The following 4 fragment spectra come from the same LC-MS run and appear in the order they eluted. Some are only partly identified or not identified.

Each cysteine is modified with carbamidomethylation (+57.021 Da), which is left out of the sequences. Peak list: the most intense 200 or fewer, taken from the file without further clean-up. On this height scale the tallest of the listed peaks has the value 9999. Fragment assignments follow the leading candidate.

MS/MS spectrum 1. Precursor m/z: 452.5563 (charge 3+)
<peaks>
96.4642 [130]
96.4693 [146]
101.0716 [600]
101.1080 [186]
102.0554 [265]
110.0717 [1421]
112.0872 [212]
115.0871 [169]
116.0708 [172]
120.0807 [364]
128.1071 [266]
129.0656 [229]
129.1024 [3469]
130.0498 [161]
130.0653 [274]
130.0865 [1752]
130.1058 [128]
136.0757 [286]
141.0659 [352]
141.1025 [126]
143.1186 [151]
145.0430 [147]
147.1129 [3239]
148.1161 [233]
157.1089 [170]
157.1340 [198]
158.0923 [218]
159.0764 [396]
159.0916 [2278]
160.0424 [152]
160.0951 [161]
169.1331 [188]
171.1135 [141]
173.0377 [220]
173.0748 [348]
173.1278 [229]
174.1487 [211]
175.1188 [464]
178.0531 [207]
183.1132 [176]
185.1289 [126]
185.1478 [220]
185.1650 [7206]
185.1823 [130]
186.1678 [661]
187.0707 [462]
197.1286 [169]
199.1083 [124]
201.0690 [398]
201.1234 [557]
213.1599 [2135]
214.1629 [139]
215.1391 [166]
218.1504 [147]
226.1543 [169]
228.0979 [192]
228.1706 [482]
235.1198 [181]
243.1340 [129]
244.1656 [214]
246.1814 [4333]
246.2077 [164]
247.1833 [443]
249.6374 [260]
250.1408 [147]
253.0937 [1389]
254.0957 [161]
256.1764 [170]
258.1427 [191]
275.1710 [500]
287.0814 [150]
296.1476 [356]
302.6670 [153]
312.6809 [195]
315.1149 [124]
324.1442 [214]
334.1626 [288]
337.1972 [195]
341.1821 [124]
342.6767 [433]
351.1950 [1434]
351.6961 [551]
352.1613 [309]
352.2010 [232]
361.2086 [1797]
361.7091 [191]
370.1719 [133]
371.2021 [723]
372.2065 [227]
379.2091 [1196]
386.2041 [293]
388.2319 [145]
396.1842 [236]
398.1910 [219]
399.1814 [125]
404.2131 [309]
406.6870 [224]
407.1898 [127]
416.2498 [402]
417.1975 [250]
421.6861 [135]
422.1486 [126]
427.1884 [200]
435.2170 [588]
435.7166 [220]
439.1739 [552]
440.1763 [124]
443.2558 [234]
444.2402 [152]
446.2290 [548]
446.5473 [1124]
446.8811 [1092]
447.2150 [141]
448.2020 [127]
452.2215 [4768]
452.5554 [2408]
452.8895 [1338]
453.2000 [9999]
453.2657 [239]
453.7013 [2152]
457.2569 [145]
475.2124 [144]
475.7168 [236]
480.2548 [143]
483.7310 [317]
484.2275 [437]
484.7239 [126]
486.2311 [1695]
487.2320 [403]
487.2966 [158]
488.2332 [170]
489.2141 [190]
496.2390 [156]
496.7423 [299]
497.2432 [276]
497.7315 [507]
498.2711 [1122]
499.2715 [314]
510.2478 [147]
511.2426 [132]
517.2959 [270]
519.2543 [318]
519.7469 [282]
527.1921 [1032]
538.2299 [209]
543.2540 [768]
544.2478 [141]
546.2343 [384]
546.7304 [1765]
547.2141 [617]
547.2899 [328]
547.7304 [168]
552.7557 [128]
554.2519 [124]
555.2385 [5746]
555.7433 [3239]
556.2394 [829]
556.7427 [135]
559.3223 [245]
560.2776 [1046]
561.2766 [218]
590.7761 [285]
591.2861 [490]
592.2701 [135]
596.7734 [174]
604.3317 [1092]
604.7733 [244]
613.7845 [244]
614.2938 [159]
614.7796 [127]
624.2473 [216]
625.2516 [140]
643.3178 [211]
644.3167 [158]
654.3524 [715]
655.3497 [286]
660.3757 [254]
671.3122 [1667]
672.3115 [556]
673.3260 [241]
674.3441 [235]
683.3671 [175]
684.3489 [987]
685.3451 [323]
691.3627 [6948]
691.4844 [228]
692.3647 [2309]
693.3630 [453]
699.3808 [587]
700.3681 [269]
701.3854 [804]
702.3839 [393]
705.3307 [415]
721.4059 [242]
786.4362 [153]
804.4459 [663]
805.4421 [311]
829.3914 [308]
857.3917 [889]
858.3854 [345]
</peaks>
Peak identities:
  101.0716 Imm-Q
  101.1080 Imm-K
  110.0717 Imm-H
  112.0872 Imm-R-NH3
  120.0807 b2-NH3²⁺
  129.1024 y1-H2O
  130.0865 y1-NH3
  147.1129 y1
  148.1161 y1 iso1
  159.0916 Imm-W
  160.0951 Imm-W iso1
  228.1706 y2-H2O
  246.1814 y2
  247.1833 y2 iso1
  249.6374 y4²⁺
  250.1408 y4²⁺ iso1
  253.0937 internal HD
  254.0957 internal HD iso1
  256.1764 b2
  324.1442 internal WH
  334.1626 y5-NH3²⁺
  342.6767 y5²⁺
  352.1613 internal HDV
  361.2086 y3
  371.2021 b3
  372.2065 b3 iso1
  398.1910 y6-NH3²⁺
  435.2170 y7²⁺
  435.7166 y7²⁺ iso1
  439.1739 internal WHD
  440.1763 internal WHD iso1
  446.5473 p-NH3³⁺
  446.8811 p-NH3³⁺ iso1
  447.2150 p-NH3³⁺ iso2
  452.2215 p³⁺
  452.5554 p³⁺ iso1
  452.8895 p³⁺ iso2
  480.2548 y4-H2O
  486.2311 b4
  487.2320 b4 iso1
  488.2332 b4 iso2
  489.2141 b8-NH3²⁺
  497.7315 b8²⁺
  498.2711 y4
  499.2715 y4 iso1
  543.2540 b5
  546.2343 b9-H2O²⁺
  546.7304 b9-NH3²⁺
  555.2385 b9²⁺
  555.7433 b9²⁺ iso1
  590.7761 y10-H2O²⁺
  604.7733 b10²⁺
  643.3178 a6
  644.3167 a6 iso1
  671.3122 b6
  672.3115 b6 iso1
  684.3489 y5
  829.3914 a7
  857.3917 b7
Putative IDs:
- RVDDGQWHDVK as its M+1 isotope	99%
Elemental formula: C58H87N19O19
Theoretical neutral mass: 1353.6426 Da
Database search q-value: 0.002
Species: Pristionchus pacificus
Residues the ladder does not order: R1-V2

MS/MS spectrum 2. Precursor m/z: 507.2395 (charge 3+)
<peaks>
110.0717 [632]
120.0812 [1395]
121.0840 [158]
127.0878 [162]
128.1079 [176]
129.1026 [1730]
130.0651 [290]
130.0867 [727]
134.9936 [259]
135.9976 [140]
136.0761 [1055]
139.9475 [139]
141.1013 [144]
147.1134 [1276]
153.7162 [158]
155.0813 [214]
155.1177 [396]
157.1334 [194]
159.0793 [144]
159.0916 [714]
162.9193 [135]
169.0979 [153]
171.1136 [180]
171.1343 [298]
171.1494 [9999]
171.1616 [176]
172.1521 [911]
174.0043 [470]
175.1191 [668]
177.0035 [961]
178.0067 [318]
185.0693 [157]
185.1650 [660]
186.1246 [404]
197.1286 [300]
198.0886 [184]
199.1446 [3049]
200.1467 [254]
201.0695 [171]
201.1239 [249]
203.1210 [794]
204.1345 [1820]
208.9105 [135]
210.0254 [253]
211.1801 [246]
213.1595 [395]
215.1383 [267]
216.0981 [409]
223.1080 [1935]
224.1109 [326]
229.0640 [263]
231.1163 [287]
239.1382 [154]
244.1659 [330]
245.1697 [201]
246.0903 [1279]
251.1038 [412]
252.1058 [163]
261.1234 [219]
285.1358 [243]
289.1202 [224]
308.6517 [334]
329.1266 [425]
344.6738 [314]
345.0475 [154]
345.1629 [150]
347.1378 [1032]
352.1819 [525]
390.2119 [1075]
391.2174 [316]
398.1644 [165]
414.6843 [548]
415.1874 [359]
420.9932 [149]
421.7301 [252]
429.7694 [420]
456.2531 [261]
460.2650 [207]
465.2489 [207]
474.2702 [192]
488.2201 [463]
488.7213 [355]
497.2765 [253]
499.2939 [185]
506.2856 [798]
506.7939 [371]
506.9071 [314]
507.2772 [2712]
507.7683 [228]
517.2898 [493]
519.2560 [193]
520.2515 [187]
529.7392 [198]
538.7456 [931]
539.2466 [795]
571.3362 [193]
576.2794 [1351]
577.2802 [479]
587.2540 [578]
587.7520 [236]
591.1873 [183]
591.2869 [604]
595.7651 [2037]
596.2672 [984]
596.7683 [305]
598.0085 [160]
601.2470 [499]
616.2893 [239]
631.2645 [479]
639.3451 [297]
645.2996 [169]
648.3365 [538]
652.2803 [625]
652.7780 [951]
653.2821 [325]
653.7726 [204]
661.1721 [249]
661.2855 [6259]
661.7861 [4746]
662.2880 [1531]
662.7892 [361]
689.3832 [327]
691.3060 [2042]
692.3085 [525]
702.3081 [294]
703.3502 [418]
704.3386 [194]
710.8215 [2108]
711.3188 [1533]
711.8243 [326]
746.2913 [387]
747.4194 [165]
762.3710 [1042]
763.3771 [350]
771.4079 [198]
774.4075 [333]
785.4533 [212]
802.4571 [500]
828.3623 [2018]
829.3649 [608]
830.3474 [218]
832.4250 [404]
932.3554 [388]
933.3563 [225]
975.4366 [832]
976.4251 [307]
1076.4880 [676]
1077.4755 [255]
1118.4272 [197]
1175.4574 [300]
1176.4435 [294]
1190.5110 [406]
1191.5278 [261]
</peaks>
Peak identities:
  110.0717 Imm-H
  120.0812 Imm-F
  121.0840 Imm-F iso1
  129.1026 y1-H2O
  130.0867 y1-NH3
  147.1134 y1
  159.0916 Imm-W
  171.1494 a2
  172.1521 a2 iso1
  186.1246 y2-H2O
  198.0886 internal NT-H2O
  199.1446 b2
  200.1467 b2 iso1
  203.1210 internal VM-CO
  204.1345 y2
  216.0981 internal NT
  231.1163 internal VM
  246.0903 internal MN
  285.1358 internal FH
  329.1266 internal MNT-H2O
  347.1378 internal MNT
  390.2119 y3
  391.2174 y3 iso1
  414.6843 y7²⁺
  415.1874 y7²⁺ iso1
  488.2201 y8²⁺
  488.7213 y8²⁺ iso1
  519.2560 y4
  529.7392 y9-H2O²⁺
  538.7456 y9²⁺
  539.2466 y9²⁺ iso1
  576.2794 y5
  577.2802 y5 iso1
  587.2540 y10-NH3²⁺
  587.7520 y10-NH3²⁺ iso1
  595.7651 y10²⁺
  596.2672 y10²⁺ iso1
  596.7683 y10²⁺ iso2
  652.2803 y11-H2O²⁺
  652.7780 y11-NH3²⁺
  653.2821 y11-NH3²⁺ iso1
  661.2855 y11²⁺
  661.7861 y11²⁺ iso1
  662.2880 y11²⁺ iso2
  662.7892 y11²⁺ iso3
  691.3060 y6
  692.3085 y6 iso1
  702.3081 y12-NH3²⁺
  710.8215 y12²⁺
  711.3188 y12²⁺ iso1
  711.8243 y12²⁺ iso2
  828.3623 y7
  829.3649 y7 iso1
  975.4366 y8
  1076.4880 y9
  1190.5110 y10
Putative IDs:
- VVMNTFHN(deam)GEWGK	99%
Elemental formula: C68H98N18O20S
Theoretical neutral mass: 1518.6925 Da
Error: +2.7 ppm
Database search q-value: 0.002
Species: Pristionchus pacificus
Residues the ladder does not order: none

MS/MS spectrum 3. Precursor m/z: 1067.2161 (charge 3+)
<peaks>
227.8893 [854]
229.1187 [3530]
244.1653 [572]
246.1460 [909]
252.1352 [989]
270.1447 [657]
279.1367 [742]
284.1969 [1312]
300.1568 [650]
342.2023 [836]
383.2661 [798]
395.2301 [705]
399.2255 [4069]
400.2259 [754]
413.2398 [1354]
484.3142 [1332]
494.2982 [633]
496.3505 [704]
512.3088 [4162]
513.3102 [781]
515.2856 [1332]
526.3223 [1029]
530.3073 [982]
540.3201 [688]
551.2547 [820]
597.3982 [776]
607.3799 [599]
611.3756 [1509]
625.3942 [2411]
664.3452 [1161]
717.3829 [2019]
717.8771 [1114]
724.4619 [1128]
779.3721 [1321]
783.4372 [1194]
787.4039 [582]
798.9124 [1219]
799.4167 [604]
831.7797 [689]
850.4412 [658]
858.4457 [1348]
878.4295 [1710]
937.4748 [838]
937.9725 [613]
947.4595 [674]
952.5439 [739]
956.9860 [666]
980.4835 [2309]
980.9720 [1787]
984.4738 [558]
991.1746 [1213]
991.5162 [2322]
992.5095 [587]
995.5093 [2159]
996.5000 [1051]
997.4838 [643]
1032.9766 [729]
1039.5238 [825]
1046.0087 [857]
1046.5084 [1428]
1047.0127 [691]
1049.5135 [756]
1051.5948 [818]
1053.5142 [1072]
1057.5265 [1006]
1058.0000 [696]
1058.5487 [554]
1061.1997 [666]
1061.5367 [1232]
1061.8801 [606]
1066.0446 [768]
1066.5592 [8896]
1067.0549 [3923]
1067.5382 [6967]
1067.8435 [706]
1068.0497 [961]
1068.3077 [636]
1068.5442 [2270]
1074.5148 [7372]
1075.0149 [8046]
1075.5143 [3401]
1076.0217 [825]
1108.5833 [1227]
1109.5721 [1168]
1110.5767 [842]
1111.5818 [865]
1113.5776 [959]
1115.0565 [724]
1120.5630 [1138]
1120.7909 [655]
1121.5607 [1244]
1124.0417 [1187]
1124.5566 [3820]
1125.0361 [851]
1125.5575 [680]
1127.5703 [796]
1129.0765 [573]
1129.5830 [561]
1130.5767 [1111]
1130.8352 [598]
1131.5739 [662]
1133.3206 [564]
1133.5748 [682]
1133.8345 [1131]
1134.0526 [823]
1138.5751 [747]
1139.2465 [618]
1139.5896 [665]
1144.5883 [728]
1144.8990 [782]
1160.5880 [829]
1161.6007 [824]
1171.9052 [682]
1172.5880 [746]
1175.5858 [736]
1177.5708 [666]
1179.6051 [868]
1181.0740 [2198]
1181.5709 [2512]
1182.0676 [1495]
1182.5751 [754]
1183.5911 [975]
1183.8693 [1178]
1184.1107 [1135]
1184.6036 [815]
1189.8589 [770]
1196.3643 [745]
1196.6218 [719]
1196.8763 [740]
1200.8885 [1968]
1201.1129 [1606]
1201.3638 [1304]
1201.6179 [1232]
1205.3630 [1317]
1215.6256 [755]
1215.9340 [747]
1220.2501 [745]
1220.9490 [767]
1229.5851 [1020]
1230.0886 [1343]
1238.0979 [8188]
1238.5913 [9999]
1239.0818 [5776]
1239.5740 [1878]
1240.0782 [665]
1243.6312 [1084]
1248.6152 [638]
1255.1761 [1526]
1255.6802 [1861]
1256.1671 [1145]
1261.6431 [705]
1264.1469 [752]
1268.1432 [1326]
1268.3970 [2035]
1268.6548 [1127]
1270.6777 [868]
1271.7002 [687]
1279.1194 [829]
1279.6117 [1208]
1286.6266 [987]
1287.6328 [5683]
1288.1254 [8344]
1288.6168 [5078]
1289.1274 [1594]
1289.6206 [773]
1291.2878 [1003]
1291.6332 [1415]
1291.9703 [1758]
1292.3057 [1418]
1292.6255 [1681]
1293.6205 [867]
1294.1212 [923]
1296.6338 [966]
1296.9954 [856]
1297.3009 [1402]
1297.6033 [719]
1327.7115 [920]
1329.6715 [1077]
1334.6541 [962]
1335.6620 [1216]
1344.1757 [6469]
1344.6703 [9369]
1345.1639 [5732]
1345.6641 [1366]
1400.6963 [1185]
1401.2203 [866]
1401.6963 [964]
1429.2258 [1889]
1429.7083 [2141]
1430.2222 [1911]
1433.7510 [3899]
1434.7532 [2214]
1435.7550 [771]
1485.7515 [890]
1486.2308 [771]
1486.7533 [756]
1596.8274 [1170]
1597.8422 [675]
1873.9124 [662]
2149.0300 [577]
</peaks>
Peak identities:
  229.1187 b2
  284.1969 internal IGI
  300.1568 internal EIG
  342.2023 b3
  383.2661 internal GILV
  399.2255 b4
  400.2259 b4 iso1
  413.2398 internal EIGI
  484.3142 a5
  494.2982 b5-H2O
  512.3088 b5
  513.3102 b5 iso1
  530.3073 y5
  597.3982 a6
  607.3799 b6-H2O
  625.3942 b6
  717.3829 y13²⁺
  724.4619 b7
  787.4039 y7
  798.9124 y14²⁺
  799.4167 y14²⁺ iso1
  858.4457 y8
  952.5439 b9
  980.4835 y17²⁺
  995.5093 y9
  1046.0087 y18²⁺
  1046.5084 y18²⁺ iso1
  1047.0127 y18²⁺ iso2
  1061.1997 p-NH3³⁺
  1061.5367 p-NH3³⁺ iso1
  1061.8801 p-NH3³⁺ iso2
  1074.5148 y19²⁺
  1075.0149 y19²⁺ iso1
  1075.5143 y19²⁺ iso2
  1076.0217 y19²⁺ iso3
  1108.5833 y10
  1115.0565 y20-H2O²⁺
  1124.0417 y20²⁺
  1181.0740 y21²⁺
  1181.5709 y21²⁺ iso1
  1182.0676 y21²⁺ iso2
  1182.5751 y21²⁺ iso3
  1229.5851 y22-NH3²⁺
  1230.0886 y22-NH3²⁺ iso1
  1238.0979 y22²⁺
  1238.5913 y22²⁺ iso1
  1261.6431 b23-H2O²⁺
  1279.1194 y23-NH3²⁺
  1279.6117 y23-NH3²⁺ iso1
  1287.6328 y23²⁺
  1288.1254 y23²⁺ iso1
  1288.6168 y23²⁺ iso2
  1289.1274 y23²⁺ iso3
  1335.6620 y24-NH3²⁺
  1344.1757 y24²⁺
  1344.6703 y24²⁺ iso1
  1345.1639 y24²⁺ iso2
  1345.6641 y24²⁺ iso3
  1400.6963 y25²⁺
  1429.2258 y26²⁺
  1433.7510 y13
  1434.7532 y13 iso1
  1435.7550 y13 iso2
  1485.7515 y27²⁺
  1596.8274 y14
  1597.8422 y14 iso1
Putative IDs:
- VEIGILVNNVGMSFEYPEVLHAQEGGLQR as its M+1 isotope	99%
Elemental formula: C142H224N38O44S
Theoretical neutral mass: 3197.6179 Da
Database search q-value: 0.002
Species: Pristionchus pacificus
Residues the ladder does not order: V1-E2, S13-E15, P17-V19, Q23-E24, G25-R29

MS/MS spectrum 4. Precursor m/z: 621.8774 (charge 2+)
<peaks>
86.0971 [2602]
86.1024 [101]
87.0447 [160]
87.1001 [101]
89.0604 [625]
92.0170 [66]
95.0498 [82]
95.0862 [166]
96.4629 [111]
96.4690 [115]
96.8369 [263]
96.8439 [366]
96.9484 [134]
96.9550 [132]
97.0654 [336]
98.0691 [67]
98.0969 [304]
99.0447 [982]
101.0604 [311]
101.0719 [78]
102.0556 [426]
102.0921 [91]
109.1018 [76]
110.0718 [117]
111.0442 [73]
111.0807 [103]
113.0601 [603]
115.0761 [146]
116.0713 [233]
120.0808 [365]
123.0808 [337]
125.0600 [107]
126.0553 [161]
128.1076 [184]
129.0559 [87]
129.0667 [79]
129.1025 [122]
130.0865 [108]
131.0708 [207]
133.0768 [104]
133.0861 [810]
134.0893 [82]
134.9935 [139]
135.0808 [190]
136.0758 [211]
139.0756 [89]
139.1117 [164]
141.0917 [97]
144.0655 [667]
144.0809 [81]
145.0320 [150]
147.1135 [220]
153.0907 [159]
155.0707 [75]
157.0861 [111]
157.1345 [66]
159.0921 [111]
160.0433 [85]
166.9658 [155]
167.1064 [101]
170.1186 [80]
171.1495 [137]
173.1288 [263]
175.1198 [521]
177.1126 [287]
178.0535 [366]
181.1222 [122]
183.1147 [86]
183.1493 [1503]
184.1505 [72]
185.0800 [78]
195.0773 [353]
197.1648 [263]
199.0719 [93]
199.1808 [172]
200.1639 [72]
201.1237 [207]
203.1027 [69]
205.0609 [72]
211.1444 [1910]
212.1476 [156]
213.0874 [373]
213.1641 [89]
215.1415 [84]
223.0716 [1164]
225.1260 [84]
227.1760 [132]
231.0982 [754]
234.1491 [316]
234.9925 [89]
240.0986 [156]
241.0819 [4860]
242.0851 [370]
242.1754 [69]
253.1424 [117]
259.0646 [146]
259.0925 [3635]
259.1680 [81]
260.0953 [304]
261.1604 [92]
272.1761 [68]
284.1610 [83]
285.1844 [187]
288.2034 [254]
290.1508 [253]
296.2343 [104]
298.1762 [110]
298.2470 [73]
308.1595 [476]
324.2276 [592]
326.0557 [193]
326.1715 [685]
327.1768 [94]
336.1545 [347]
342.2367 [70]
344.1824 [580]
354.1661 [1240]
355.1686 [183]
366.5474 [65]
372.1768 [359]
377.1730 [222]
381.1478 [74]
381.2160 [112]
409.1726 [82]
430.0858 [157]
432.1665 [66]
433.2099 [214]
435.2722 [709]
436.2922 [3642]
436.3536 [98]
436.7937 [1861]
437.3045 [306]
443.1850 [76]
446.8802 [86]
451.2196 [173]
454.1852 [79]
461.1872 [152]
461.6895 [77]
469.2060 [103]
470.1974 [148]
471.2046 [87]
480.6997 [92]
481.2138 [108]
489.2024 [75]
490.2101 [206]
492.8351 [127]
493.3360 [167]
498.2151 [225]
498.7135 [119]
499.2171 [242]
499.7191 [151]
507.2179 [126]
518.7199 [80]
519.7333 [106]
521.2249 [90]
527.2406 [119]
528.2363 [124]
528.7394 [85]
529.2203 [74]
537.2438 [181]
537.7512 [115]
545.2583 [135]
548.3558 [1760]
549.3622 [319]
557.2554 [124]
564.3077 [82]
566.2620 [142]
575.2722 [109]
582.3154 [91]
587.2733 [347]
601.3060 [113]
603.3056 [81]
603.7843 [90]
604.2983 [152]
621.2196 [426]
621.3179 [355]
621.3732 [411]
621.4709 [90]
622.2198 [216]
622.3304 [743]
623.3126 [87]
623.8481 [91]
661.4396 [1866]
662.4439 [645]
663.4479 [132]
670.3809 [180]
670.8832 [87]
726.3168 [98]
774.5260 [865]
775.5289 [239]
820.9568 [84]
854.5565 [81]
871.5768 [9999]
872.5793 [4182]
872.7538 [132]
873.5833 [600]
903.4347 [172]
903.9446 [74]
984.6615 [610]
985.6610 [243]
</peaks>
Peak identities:
  86.0971 Imm-L/I
  87.1001 Imm-L/I iso1
  102.0556 Imm-E
  120.0808 Imm-F
  144.0655 a1
  173.1288 internal SL-CO
  175.1198 y1
  183.1147 internal SL-H2O
  183.1493 internal LP-CO
  184.1505 internal LP-CO iso1
  199.1808 internal LI-CO
  201.1237 internal SL
  211.1444 internal LP
  212.1476 internal LP iso1
  227.1760 internal LI
  231.0982 a2
  241.0819 b2-H2O
  242.0851 b2-H2O iso1
  259.0925 b2
  260.0953 b2 iso1
  261.1604 internal LF
  288.2034 y2
  298.1762 internal SLP
  324.2276 internal LPL
  344.1824 a3
  354.1661 b3-H2O
  355.1686 b3-H2O iso1
  372.1768 b3
  435.2722 y3
  436.2922 y7²⁺
  436.7937 y7²⁺ iso1
  451.2196 b4-H2O
  492.8351 y8²⁺
  548.3558 y4
  549.3622 y4 iso1
  564.3077 b5-H2O
  582.3154 b5
  661.4396 y5
  662.4439 y5 iso1
  663.4479 y5 iso2
  774.5260 y6
  775.5289 y6 iso1
  854.5565 y7-NH3
  871.5768 y7
  872.5793 y7 iso1
  873.5833 y7 iso2
  984.6615 y8
  985.6610 y8 iso1
Putative IDs:
- (ac)-ESLPLILFLR	75%
- another sequence or form	25%

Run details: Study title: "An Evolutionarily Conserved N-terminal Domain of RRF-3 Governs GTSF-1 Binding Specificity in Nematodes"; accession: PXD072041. The study's record names Caenorhabditis briggsae and Pristionchus pacificus. Experimental condition: material: whole animals (gravid adults); genotype: wild type; treatment: IgG control (rabbit IgG); time: adult; extract: immunoprecipitation. Digestion protease: trypsin. The instrument was Q Exactive Plus, and the fragmentation method was HCD.